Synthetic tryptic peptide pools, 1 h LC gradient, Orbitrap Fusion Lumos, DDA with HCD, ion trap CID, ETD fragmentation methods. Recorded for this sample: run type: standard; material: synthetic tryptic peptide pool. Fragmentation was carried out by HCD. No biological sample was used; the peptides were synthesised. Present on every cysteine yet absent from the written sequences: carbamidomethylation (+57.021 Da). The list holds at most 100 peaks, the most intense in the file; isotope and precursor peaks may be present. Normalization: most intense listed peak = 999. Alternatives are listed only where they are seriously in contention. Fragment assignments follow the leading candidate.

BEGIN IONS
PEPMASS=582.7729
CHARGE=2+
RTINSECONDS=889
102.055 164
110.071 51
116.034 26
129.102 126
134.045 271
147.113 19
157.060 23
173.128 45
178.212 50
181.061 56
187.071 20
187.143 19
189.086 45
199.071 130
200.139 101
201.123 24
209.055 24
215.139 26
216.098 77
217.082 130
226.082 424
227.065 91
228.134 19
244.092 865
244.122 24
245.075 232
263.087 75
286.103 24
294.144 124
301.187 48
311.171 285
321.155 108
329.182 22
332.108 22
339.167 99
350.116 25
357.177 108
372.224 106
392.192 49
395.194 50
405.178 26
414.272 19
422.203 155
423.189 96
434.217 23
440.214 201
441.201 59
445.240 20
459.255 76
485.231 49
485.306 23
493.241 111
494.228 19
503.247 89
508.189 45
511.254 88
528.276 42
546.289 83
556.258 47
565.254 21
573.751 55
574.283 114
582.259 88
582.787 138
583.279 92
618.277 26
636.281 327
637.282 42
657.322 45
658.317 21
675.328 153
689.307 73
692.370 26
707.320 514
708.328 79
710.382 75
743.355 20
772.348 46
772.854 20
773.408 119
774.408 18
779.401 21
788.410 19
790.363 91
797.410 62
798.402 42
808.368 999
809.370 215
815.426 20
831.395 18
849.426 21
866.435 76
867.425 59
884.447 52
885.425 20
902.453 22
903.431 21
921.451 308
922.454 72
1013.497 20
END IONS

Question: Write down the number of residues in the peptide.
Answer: It contains 11 residues.

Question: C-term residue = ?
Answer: D (aspartate).

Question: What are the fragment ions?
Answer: 134.05 = y_1 +D, 263.09 = y_2 +E, 350.12 = y_3 +S, 508.19 = y_5 +AS, 636.28 = y_6 +K, 707.32 = y_7 +A, 808.37 = y_8 +T, 921.45 = y_9 +I, 244.09 = b_2 +EN, 357.18 = b_3 +I, 329.18 = b_6^2 +TAK, 815.43 = b_8 +AS, 902.45 = b_9 +S, 116.03 = y_1-18, 245.08 = y_2-18, 332.11 = y_3-18, 618.28 = y_6-18, 689.31 = y_7-18, 790.36 = y_8-18, 226.08 = b_2-18, 227.07 = b_2-17, 339.17 = b_3-18, 440.21 = b_4-18, 441.20 = b_4-17, 511.25 = b_5-18, 710.38 = b_7-18, 797.41 = b_8-18, 798.40 = b_8-17, 884.45 = b_9-18, 885.43 = b_9-17, 1013.50 = b_10-18, 102.06 = a_1, 216.10 = a_2, 187.14 = internal IT-28, 189.09 = internal SE-28, 199.07 = internal SE-18, 200.14 = internal AK, 215.14 = internal IT, 217.08 = internal SE, 228.13 = internal NI, 301.19 = internal TAK, 372.22 = internal TAKA, 414.27 = internal ITAK, 637.28 = y_6 13C, 708.33 = y_7 13C, 809.37 = y_8 13C, 922.45 = y_9 13C

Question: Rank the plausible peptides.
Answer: ENITAKASSED, 99%

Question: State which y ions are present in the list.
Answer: y1, y2, y3, y5, y6, y7, y8 and y9.